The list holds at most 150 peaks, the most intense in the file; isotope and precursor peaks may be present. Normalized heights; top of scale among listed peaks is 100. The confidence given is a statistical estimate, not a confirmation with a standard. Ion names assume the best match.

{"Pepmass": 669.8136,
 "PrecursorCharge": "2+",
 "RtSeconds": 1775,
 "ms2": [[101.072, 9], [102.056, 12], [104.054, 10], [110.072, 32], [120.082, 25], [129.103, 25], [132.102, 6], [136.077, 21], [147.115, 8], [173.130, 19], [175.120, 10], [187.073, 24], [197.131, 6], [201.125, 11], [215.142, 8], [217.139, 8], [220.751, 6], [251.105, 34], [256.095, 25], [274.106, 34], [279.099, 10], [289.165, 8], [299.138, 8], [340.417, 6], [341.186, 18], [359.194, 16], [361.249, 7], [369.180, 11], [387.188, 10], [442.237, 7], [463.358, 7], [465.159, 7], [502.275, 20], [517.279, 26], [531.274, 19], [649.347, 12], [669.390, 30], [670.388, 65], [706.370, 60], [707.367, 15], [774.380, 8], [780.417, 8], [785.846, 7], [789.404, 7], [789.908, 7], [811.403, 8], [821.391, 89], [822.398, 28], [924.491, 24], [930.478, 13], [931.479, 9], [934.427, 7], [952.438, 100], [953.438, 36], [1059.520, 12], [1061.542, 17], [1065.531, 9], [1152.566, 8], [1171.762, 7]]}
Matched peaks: 104.054 = imm. M, 120.082 = imm. F, 173.130 = internal-SL-CO, 175.120 = y1, 187.073 = b2, 201.125 = internal-SL, 256.095 = b3-H2O, 274.106 = b3, 289.165 = y2, 359.194 = a4, 369.180 = b4-H2O, 387.188 = b4, 502.275 = y4, 649.347 = y5, 706.370 = y6, 707.367 = y6 isotope, 821.391 = y7, 822.398 = y7 isotope, 934.427 = y8-H2O, 952.438 = y8, 953.438 = y8 isotope, 1065.531 = y9, 1152.566 = y10
ID: ADSLMDGFNVNR
Match confidence: high
Calculated monoisotopic mass: 1337.6034 Da; Mass error: +6.9 ppm; Bonds covered: 9 of 11; Residues the ladder does not order: A1-D2, N9-V10

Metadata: Species: Desulfofundulus sp. TPOSR. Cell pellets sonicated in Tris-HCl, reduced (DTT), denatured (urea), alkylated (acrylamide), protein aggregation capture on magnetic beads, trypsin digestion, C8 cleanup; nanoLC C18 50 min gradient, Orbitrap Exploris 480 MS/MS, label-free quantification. Proteins were cut into peptides with trypsin. Precursors were fragmented using HCD; instrument: Orbitrap Exploris 480.